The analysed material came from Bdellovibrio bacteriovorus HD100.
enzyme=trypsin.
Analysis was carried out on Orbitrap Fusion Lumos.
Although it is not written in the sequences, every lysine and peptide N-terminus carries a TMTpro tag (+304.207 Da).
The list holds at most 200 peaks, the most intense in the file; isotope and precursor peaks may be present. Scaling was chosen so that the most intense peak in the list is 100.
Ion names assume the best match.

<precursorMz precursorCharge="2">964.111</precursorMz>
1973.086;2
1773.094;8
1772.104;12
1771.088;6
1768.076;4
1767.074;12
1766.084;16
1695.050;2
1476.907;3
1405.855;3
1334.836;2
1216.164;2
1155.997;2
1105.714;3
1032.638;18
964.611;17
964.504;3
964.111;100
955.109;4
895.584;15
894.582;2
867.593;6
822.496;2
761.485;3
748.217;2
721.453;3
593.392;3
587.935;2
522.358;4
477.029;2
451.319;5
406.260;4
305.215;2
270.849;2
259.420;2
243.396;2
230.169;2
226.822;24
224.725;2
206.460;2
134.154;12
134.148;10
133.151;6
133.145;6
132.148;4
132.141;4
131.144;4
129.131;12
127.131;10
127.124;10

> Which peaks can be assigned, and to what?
{"451.319": "y_1", "522.358": "y_2", "593.392": "y_3", "721.453": "y_5", "822.496": "y_6", "1032.638": "y_8", "761.485": "y_10²⁺", "406.260": "b_1", "895.584": "b_3", "1105.714": "b_5", "1334.836": "b_8", "1405.855": "b_9", "1476.907": "b_10", "867.593": "a_3", "955.109": "p-H2O²⁺", "964.111": "p²⁺", "305.215": "tag ion", "127.124": "reporter ion", "127.131": "reporter ion", "129.131": "reporter ion", "131.144": "reporter ion", "132.141": "reporter ion", "132.148": "reporter ion", "133.145": "reporter ion", "133.151": "reporter ion", "134.148": "reporter ion", "134.154": "reporter ion", "964.611": "p²⁺ 13C"}

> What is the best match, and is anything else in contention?
#1 TGKPLTGAAAK	0.99

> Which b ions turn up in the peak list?
b1, b3, b5, b8, b9 and b10.

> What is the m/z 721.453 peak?
Assignment for m/z 721.453: y_5, i.e. the last 5 residues (GAAAK), charge 1+.